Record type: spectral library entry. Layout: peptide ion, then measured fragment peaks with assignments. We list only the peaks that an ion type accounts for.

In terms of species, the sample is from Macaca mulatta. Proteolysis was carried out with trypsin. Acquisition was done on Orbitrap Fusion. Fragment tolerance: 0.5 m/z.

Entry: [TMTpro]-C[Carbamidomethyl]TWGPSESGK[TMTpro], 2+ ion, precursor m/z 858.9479
  {"mz": 1133.48, "int": 8} [y8-H2O]
  {"mz": 909.46, "int": 10} [y6 isotope]
  {"mz": 908.49, "int": 62} [y6]
  {"mz": 906.46, "int": 4} [b5]
  {"mz": 849.88, "int": 9} [p-H2O 2+]
  {"mz": 809.32, "int": 100} [b4]
  {"mz": 792.41, "int": 3} [b4-H2O isotope]
  {"mz": 791.24, "int": 6} [b4-H2O]
  {"mz": 452.28, "int": 3} [y1 isotope]
  {"mz": 451.25, "int": 9} [y1]
Confidence: 0.99

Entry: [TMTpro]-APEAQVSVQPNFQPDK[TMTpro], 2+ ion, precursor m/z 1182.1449
  {"mz": 1988.07, "int": 22} [y15]
  {"mz": 1912.96, "int": 16} [b15]
  {"mz": 1762.92, "int": 10} [y13 isotope]
  {"mz": 1761.88, "int": 8} [y13]
  {"mz": 1700.86, "int": 37} [b13]
  {"mz": 1572.89, "int": 12} [b12]
  {"mz": 1563.82, "int": 9} [y11 isotope]
  {"mz": 1562.79, "int": 8} [y11]
  {"mz": 1463.79, "int": 28} [y10]
  {"mz": 1426.58, "int": 5} [b11 isotope]
  {"mz": 1425.67, "int": 8} [b11]
  {"mz": 1377.75, "int": 7} [y9 isotope]
  {"mz": 1376.72, "int": 7} [y9]
  {"mz": 1278.64, "int": 16} [y8 isotope]
  {"mz": 1277.68, "int": 20} [y8]
  {"mz": 1260.70, "int": 22} [y8-NH3]
  {"mz": 1259.68, "int": 8} [y8-H2O]
  {"mz": 1214.65, "int": 100} [b9]
  {"mz": 1173.26, "int": 4} [p-H2O 2+]
  {"mz": 1149.62, "int": 96} [y7]
  {"mz": 1086.64, "int": 42} [b8]
  {"mz": 1068.61, "int": 35} [b8-H2O]
  {"mz": 994.99, "int": 17} [y15 2+]
  {"mz": 987.50, "int": 13} [b7]
  {"mz": 969.63, "int": 4} [b7-H2O]
  {"mz": 939.50, "int": 7} [y5 isotope]
  {"mz": 938.50, "int": 11} [y5]
  {"mz": 901.48, "int": 12} [b6 isotope]
  {"mz": 900.52, "int": 42} [b6]
  {"mz": 801.45, "int": 18} [b5]
  {"mz": 791.38, "int": 9} [y4]
  {"mz": 673.40, "int": 6} [b4]
  {"mz": 664.38, "int": 14} [y3 isotope]
  {"mz": 663.38, "int": 88} [y3]
  {"mz": 602.41, "int": 8} [b3]
  {"mz": 451.38, "int": 21} [y1]
  {"mz": 376.24, "int": 9} [b1]
Confidence: 0.99